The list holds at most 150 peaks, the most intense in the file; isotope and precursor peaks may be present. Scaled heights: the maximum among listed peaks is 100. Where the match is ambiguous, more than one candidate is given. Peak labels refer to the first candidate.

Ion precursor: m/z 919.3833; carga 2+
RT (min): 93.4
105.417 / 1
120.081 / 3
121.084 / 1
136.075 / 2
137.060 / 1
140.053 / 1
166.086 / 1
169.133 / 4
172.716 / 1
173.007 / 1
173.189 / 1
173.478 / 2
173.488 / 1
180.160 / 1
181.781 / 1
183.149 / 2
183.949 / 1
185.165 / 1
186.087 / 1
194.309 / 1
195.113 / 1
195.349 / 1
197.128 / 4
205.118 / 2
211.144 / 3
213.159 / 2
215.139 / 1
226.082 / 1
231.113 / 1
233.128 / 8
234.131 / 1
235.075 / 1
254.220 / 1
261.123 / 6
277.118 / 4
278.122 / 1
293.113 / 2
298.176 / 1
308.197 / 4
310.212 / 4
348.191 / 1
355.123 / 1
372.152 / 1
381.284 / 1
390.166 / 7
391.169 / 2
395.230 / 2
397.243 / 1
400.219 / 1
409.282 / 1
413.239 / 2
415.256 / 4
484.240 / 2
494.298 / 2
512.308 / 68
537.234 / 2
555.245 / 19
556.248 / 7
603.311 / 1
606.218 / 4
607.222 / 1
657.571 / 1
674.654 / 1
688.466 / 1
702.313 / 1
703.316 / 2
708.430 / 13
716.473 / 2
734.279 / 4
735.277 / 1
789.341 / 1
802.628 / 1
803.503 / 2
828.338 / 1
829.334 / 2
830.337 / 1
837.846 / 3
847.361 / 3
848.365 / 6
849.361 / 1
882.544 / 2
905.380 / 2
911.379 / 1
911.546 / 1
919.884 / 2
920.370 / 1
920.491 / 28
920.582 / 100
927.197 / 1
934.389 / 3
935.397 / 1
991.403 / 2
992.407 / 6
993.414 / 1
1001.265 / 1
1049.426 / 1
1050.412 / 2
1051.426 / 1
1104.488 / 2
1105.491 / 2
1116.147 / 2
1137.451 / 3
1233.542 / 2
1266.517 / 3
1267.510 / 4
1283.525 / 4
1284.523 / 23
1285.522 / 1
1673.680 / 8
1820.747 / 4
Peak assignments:
166.086: y1
555.245: y4
702.313: y5
789.341: y6
991.403: y8
1104.488: y9
235.075: b2
606.218: b5
734.279: b6
847.361: b7
934.389: b8
1049.426: b9
1283.525: b11
277.118: y2-18
537.234: y4-18
372.152: int QNE
390.166: int PYE
120.081: imm(F)
136.075: imm(Y)
121.084: imm(F) isotope
278.122: y2-18 isotope
391.169: int PYE isotope
556.248: y4 isotope
607.222: b5 isotope
735.277: b6 isotope
935.397: b8 isotope
1105.491: y9 isotope
Potential peptides:
* SM(+15.99)QNEQLSDSFPYEF, 0.99
PTMs: oxidation on M2; Error: +0.4 ppm; Intensity explained: 17%; Bonds covered: 9 of 14; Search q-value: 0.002; Species: Homo sapiens; Order not fixed by the main ion series: S1-M2, Q3-E5, P12-E14

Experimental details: The material is from Homo sapiens. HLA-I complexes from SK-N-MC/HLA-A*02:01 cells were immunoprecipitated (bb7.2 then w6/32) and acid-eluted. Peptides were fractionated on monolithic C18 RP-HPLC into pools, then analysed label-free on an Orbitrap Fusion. Sample conditions: run type: fraction series; strain: SK-N-MC expressing HLA-A*02:01; material: cells; health: Ewing sarcoma; treatment: untreated; extract: HLA class I peptides (bb7.2 immunoprecipitation); fraction: 10. A protease was not used on the sample before the peptides were measured. Data were collected on Orbitrap Fusion.